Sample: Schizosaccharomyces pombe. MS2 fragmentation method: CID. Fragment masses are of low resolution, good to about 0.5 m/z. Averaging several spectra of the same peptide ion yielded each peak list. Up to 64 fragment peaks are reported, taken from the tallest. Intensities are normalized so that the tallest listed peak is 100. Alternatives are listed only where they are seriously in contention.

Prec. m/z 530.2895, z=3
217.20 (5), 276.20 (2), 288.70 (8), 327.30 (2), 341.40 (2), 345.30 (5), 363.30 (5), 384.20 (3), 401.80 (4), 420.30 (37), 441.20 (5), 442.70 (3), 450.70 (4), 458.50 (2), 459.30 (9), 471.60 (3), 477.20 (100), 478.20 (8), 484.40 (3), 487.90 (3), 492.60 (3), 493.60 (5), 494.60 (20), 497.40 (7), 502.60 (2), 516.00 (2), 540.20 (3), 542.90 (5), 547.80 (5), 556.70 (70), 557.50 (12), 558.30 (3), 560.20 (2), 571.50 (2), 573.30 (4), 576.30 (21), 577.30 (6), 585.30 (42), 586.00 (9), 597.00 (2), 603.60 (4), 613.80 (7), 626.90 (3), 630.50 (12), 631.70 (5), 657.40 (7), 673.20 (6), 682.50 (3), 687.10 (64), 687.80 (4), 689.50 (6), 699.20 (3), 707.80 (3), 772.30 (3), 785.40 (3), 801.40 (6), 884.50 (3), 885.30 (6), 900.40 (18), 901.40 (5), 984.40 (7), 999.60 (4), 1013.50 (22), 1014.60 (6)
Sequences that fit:
- KSEIDDIVLVGGSTR | 99%
Mods: none; Chemical formula: C67H117N19O25; Monoisotopic mass: 1587.8468 Da; Bond coverage: 9 of 14; Protein match: Endoplasmic reticulum chaperone BiP (bip1, P36604); Protein's organism: Schizosaccharomyces pombe
Matched peaks: 276.20: y2 +TR; 363.30: y3 +S; 420.30: y4 +G; 477.20: y5 +G; 576.30: y6 +V; 689.50: y7 +L; 687.10: y13^2; 573.30: b5; 801.40: b7 +DI; 900.40: b8 +V; 450.70: b8^2; 1013.50: b9 +L; 556.70: b10^2 +V; 585.30: b11^2 +G; 657.40: b13^2 +GS; 459.30: y5-H2O; 441.20: b4-NH3; 478.20: y5 13C; 577.30: y6 13C; 901.40: b8 13C; 1014.60: b9 13C